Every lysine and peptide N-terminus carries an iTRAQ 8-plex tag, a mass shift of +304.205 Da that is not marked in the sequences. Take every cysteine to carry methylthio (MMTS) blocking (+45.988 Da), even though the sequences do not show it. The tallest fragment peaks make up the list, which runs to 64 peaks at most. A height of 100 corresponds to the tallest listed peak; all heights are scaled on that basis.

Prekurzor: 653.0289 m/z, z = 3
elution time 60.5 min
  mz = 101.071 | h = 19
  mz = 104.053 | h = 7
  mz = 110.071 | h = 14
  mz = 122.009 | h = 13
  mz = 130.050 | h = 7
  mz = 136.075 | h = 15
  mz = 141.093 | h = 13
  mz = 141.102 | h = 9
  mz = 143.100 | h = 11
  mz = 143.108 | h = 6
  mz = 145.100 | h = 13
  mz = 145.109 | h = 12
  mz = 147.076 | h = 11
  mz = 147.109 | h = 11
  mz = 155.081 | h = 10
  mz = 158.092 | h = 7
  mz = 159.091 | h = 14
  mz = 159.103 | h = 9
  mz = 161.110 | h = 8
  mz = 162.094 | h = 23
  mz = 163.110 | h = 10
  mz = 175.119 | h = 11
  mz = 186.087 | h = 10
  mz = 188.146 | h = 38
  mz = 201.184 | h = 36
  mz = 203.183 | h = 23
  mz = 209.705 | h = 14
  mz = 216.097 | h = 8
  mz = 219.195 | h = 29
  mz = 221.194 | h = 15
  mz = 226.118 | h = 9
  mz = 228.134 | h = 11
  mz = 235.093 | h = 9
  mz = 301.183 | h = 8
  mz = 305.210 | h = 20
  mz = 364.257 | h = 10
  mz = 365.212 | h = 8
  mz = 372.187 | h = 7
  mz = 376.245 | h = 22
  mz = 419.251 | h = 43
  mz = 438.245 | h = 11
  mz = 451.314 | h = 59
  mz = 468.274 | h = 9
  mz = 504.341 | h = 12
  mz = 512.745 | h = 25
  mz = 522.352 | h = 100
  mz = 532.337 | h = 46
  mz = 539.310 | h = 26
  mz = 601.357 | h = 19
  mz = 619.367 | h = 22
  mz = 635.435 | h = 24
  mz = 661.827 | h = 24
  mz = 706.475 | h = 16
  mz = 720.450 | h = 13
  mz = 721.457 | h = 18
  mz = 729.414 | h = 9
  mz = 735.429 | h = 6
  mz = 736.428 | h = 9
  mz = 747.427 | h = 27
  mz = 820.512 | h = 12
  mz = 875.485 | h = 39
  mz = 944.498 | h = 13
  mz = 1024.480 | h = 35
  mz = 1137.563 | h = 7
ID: NLSQQCLNALAK (confident, 99%)
Modified residues: only the fixed ones | Backbone bonds with an ion: 11 of 11 | Neutral mass: 1956.065 Da | Stretches of unproven order: none
Identified fragments:
  mz = 101.071 | h = 19 | ion = imm(Q)
  mz = 104.053 | h = 7 | ion = unknown
  mz = 110.071 | h = 14 | ion = unknown
  mz = 122.009 | h = 13 | ion = unknown
  mz = 130.050 | h = 7 | ion = unknown
  mz = 136.075 | h = 15 | ion = unknown
  mz = 141.093 | h = 13 | ion = unknown
  mz = 141.102 | h = 9 | ion = unknown
  mz = 143.100 | h = 11 | ion = unknown
  mz = 143.108 | h = 6 | ion = unknown
  mz = 145.100 | h = 13 | ion = unknown
  mz = 145.109 | h = 12 | ion = unknown
  mz = 147.076 | h = 11 | ion = unknown
  mz = 147.109 | h = 11 | ion = unknown
  mz = 155.081 | h = 10 | ion = unknown
  mz = 158.092 | h = 7 | ion = NA-CO internal
  mz = 159.091 | h = 14 | ion = unknown
  mz = 159.103 | h = 9 | ion = unknown
  mz = 161.110 | h = 8 | ion = unknown
  mz = 162.094 | h = 23 | ion = unknown
  mz = 163.110 | h = 10 | ion = unknown
  mz = 175.119 | h = 11 | ion = unknown
  mz = 186.087 | h = 10 | ion = NA internal
  mz = 188.146 | h = 38 | ion = unknown
  mz = 201.184 | h = 36 | ion = unknown
  mz = 203.183 | h = 23 | ion = unknown
  mz = 209.705 | h = 14 | ion = unknown
  mz = 216.097 | h = 8 | ion = SQ internal
  mz = 219.195 | h = 29 | ion = unknown
  mz = 221.194 | h = 15 | ion = unknown
  mz = 226.118 | h = 9 | ion = unknown
  mz = 228.134 | h = 11 | ion = LN internal
  mz = 235.093 | h = 9 | ion = unknown
  mz = 301.183 | h = 8 | ion = unknown
  mz = 305.210 | h = 20 | ion = intact tag
  mz = 364.257 | h = 10 | ion = unknown
  mz = 365.212 | h = 8 | ion = unknown
  mz = 372.187 | h = 7 | ion = unknown
  mz = 376.245 | h = 22 | ion = unknown
  mz = 419.251 | h = 43 | ion = b1
  mz = 438.245 | h = 11 | ion = unknown
  mz = 451.314 | h = 59 | ion = y1
  mz = 468.274 | h = 9 | ion = unknown
  mz = 504.341 | h = 12 | ion = a2
  mz = 512.745 | h = 25 | ion = unknown
  mz = 522.352 | h = 100 | ion = y2
  mz = 532.337 | h = 46 | ion = b2
  mz = 539.310 | h = 26 | ion = unknown
  mz = 601.357 | h = 19 | ion = b3-H2O
  mz = 619.367 | h = 22 | ion = b3
  mz = 635.435 | h = 24 | ion = y3
  mz = 661.827 | h = 24 | ion = unknown
  mz = 706.475 | h = 16 | ion = y4
  mz = 720.450 | h = 13 | ion = unknown
  mz = 721.457 | h = 18 | ion = unknown
  mz = 729.414 | h = 9 | ion = b4-H2O
  mz = 735.429 | h = 6 | ion = unknown
  mz = 736.428 | h = 9 | ion = unknown
  mz = 747.427 | h = 27 | ion = b4
  mz = 820.512 | h = 12 | ion = y5
  mz = 875.485 | h = 39 | ion = b5
  mz = 944.498 | h = 13 | ion = unknown
  mz = 1024.480 | h = 35 | ion = b6
  mz = 1137.563 | h = 7 | ion = b7

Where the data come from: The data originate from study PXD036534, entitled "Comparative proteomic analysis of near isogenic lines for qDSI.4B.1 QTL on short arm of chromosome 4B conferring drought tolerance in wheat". The sample under study is from Triticum aestivum. The protease used was trypsin. Measured on Q Exactive HF.